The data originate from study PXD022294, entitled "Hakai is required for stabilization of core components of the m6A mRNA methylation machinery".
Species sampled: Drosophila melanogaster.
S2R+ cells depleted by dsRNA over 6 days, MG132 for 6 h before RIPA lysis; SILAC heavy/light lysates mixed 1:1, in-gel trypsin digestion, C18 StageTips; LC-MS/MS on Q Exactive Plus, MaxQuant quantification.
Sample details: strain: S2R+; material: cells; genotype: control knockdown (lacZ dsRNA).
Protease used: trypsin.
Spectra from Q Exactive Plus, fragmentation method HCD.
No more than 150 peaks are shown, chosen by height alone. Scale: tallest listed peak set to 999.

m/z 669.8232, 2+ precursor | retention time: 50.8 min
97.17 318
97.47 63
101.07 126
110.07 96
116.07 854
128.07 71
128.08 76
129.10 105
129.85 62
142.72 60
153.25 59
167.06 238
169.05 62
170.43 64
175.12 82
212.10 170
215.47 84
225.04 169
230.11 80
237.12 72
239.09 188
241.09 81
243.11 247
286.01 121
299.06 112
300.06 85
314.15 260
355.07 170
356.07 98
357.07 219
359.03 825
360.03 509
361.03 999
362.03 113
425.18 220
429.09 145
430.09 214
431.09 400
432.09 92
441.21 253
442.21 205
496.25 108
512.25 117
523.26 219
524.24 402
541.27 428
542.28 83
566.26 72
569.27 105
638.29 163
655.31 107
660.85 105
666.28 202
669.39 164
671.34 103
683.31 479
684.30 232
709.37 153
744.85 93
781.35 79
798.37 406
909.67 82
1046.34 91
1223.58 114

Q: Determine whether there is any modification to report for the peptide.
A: None.

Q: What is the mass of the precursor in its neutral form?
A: In daltons, 1337.632, from (m/z − 1.00728) × 2.

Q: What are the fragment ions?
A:
101.07 a1
116.07 y1
212.10 y2-H2O
230.11 y2
243.11 b2
314.15 b3
425.18 b4-NH3
441.21 int PASGQ
442.21 b4
512.25 int PASGQA
523.26 b5-H2O
524.24 b5-NH3
541.27 b5
542.28 b5 isotope
683.31 y8-H2O
684.30 y8-NH3
709.37 b7
781.35 y9-NH3
798.37 y9
1223.58 b13

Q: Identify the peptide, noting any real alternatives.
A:
#1 QNAQVPASGQAGNP	0.99

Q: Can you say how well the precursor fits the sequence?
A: The theoretical m/z is 669.8235, which gives an error of -0.4 ppm.

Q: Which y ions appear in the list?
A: y1, y2 and y9.

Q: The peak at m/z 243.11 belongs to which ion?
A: The identity of the m/z 243.11 peak is b2: the first 2 residues (QN), charge 1+.